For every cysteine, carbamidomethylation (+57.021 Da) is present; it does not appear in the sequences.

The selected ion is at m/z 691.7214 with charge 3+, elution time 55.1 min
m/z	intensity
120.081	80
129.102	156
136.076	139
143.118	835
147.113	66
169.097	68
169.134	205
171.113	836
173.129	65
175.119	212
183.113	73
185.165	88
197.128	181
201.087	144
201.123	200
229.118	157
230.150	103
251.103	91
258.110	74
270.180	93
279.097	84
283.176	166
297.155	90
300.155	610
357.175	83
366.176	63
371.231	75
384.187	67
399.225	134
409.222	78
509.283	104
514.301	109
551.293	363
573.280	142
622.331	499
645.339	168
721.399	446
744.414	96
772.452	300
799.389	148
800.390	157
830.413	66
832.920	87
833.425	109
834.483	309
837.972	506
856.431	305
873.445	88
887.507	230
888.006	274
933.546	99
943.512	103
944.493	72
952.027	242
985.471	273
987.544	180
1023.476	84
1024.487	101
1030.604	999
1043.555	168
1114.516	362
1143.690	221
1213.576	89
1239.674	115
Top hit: unassigned

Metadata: Sample details: organism: Metallosphaera javensis; material: whole cells; treatment: none (host monoculture). The proteins had been digested by trypsin. MS/MS on Orbitrap Exploris 480, fragmentation by HCD.